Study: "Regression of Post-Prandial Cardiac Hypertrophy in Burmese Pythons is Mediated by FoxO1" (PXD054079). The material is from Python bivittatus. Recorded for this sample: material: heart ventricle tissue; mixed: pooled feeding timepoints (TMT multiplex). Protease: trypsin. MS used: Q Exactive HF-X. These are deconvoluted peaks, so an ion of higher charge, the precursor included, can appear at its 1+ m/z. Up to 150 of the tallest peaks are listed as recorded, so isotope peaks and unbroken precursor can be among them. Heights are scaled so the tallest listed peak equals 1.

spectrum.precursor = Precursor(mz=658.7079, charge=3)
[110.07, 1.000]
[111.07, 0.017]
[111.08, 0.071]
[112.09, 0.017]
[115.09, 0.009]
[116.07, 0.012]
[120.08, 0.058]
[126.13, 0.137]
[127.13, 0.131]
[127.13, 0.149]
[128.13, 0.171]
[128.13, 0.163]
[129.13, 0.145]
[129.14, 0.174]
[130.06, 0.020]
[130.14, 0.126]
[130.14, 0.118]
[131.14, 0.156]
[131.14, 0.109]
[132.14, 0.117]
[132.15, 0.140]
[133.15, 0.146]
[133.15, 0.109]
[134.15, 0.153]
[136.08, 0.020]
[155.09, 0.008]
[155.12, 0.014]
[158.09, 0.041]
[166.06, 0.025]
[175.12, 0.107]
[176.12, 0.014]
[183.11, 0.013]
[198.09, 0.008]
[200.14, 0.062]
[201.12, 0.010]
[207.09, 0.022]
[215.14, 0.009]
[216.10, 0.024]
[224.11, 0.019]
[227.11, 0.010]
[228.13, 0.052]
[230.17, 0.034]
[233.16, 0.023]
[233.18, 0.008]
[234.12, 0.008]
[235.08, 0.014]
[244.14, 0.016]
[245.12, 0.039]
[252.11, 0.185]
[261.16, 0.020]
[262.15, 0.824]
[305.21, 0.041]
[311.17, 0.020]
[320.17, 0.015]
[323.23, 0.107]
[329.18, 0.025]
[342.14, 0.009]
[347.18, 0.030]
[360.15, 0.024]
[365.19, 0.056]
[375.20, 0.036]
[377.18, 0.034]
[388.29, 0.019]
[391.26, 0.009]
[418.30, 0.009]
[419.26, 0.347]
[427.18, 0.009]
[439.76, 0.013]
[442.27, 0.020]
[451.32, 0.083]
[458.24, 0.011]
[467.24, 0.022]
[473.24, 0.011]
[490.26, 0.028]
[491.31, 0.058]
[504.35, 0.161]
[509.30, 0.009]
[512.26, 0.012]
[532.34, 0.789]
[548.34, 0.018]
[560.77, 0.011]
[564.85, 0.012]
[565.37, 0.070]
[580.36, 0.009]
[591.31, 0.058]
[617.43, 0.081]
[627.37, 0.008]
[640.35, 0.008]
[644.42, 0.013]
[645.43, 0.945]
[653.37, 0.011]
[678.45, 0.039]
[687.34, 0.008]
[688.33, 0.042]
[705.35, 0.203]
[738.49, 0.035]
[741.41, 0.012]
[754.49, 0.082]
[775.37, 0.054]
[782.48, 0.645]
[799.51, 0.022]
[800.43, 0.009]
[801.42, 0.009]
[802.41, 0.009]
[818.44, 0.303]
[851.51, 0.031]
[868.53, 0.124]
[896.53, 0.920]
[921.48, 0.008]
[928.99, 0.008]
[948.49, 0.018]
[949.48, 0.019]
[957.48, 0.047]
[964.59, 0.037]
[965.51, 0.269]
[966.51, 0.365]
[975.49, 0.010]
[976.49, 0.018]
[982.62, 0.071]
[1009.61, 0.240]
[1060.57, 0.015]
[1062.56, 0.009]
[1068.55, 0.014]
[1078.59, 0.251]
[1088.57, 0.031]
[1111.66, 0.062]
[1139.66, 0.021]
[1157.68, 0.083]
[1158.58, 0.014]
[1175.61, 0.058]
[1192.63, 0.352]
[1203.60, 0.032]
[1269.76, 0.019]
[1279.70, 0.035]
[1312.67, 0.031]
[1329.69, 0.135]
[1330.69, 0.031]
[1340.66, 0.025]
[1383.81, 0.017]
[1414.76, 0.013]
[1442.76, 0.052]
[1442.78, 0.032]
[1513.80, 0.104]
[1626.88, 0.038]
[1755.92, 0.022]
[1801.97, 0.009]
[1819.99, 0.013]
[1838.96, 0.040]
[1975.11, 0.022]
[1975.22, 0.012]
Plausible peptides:
#1 [TMTpro]-NIIHNIFLNTLDSR: almost certain, 99%
Mods: a TMTpro tag on the N-terminus
Monoisotopic mass: 1973.1019 Da
Error: -0.0 ppm
Matched intensity: 83%
Backbone bonds with an ion: 13 of 13
From protein: Acyl-coenzyme A thioesterase 9, mitochondrial isoform X1 (ACOT9, A0A9F2R537)
Neutral mass: 1973.102 Da
Order taken from the database: none
Marked peaks: 110.07 -> H immonium, 111.08 -> H immonium+i, 112.09 -> R-NH3 immonium, 120.08 -> F immonium, 126.13 -> reporter ion, 127.13 -> reporter ion, 127.13 -> reporter ion, 128.13 -> reporter ion, 128.13 -> reporter ion, 129.13 -> reporter ion, 129.14 -> reporter ion, 130.14 -> reporter ion, 130.14 -> reporter ion, 131.14 -> reporter ion, 131.14 -> reporter ion, 132.14 -> reporter ion, 132.15 -> reporter ion, 133.15 -> reporter ion, 133.15 -> reporter ion, 134.15 -> reporter ion, 158.09 -> y_1-NH3, 175.12 -> y_1, 176.12 -> y_1+i, 198.09 -> int. NT-H2O, 200.14 -> int. NI-CO, 215.14 -> int. TL, 216.10 -> int. NT, 224.11 -> int. HN-CO, 228.13 -> int. NI, 233.16 -> int. IF-CO, 244.14 -> y_2-H2O, 245.12 -> y_2-NH3, 252.11 -> int. HN, 261.16 -> int. IF, 262.15 -> y_2, 305.21 -> cleaved tag, 311.17 -> int. LNT-H2O, 329.18 -> int. LNT, 360.15 -> y_3-NH3, 365.19 -> int. IHN, 375.20 -> int. NIF, 377.18 -> y_3, 391.26 -> a_1, 419.26 -> b_1, 439.76 -> b_5-H2O^2, 473.24 -> y_4-NH3, 490.26 -> y_4, 504.35 -> a_2, 512.26 -> int. HNIF, 532.34 -> b_2, 591.31 -> y_5, 617.43 -> a_3, 645.43 -> b_3, 687.34 -> y_6-H2O, 688.33 -> y_6-NH3, 705.35 -> y_6, 754.49 -> a_4, 782.48 -> b_4, 800.43 -> y_7-H2O, 801.42 -> y_7-NH3, 818.44 -> y_7, 868.53 -> a_5, 896.53 -> b_5, 965.51 -> y_8, 1009.61 -> b_6, 1060.57 -> y_9-H2O, 1078.59 -> y_9, 1139.66 -> b_7-NH3, 1175.61 -> y_10-NH3, 1192.63 -> y_10, 1269.76 -> b_8, 1312.67 -> y_11-NH3, 1329.69 -> y_11, 1330.69 -> y_11+i, 1383.81 -> b_9, 1442.78 -> y_12